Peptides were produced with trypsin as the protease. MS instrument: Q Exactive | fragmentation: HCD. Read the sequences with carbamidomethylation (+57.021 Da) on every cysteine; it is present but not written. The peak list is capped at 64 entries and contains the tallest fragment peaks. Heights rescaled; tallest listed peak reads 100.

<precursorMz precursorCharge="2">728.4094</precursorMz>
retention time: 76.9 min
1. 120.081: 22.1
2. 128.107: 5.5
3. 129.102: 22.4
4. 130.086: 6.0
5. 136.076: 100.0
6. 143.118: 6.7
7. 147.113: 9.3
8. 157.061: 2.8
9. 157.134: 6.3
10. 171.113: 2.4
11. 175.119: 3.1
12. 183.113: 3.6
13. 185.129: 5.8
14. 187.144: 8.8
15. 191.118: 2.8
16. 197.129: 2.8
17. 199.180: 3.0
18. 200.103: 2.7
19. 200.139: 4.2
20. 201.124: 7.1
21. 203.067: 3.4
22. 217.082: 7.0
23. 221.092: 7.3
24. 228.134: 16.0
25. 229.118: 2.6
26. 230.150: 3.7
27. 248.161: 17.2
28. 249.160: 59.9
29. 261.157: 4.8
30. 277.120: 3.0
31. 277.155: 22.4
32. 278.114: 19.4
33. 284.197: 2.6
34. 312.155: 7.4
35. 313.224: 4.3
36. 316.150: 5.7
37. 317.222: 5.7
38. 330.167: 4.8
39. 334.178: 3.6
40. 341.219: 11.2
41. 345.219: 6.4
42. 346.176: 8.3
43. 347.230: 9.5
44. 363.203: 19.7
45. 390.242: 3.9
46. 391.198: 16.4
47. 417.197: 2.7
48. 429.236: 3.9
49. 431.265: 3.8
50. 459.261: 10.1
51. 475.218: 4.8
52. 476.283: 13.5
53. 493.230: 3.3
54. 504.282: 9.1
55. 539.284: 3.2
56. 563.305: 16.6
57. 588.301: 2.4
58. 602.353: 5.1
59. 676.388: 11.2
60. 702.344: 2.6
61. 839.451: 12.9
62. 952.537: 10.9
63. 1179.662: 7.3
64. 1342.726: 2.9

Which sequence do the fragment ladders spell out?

With a charge of 2+, the precursor at m/z 728.4094 amounts to 1454.804 Da as a neutral molecule.

We read the y series from the C-terminus, starting from water plus a proton (19.018):
y1 147.113: +128.095 = K
y2 248.161: +101.048 = T
y3 347.230: +99.069 = V
y5 563.305: +216.075 = a gap that could be D + T, or E + S
y6 676.388: +113.083 = L/I
y7 839.451: +163.063 = Y
y8 952.537: +113.086 = L/I
y 1179.662: +227.125 = a gap that could be A + R, or L/I + N, or Q + V
y 1342.726: +163.064 = Y
Last y -> MH+ (whole peptide): 113.09 = L/I

The b ions, taken from the N-terminus, build up from a proton (1.007):
b2 277.155: +276.148 = a gap that could be L/I + Y
b3 334.178: +57.023 = G
b4 391.198: +57.020 = G
b5 504.282: +113.084 = L/I

So far the sequence reads LYGGLLYL[216.075]VTK, with masses in place of the unread parts. Mass does not tell L from I, so L stands for either.

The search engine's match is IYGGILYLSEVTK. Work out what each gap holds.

Gap 216.075 -> SE (216.075)
Calculated mass 1454.802 Da; observed 1454.804 Da.

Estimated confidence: 99%
Peak labels:
  147.11 y1
  248.16 y2
  347.23 y3
  563.31 y5
  676.39 y6
  839.45 y7
  952.54 y8
  1179.66 y11
  1342.73 y12
  277.16 b2
  334.18 b3
  391.20 b4
  504.28 b5
  129.10 y1-H2O
  130.09 y1-NH3
  230.15 y2-H2O
  249.16 a2
  363.20 a4
  143.12 int(GI-CO)
  171.11 int(GI)
  183.11 int(LS-H2O)
  201.12 int(LS)
  217.08 int(SE)
  221.09 int(YG)
  228.13 int(GGI)
  229.12 int(EV)
  278.11 int(YGG)
  284.20 int(GIL)
  312.16 int(LSE-H2O)
  316.15 int(SEV)
  330.17 int(LSE)
  341.22 int(GGIL)
  390.24 int(ILY)
  417.20 int(SEVT)
  429.24 int(LSEV)
  493.23 int(YLSE)
  136.08 immonium Y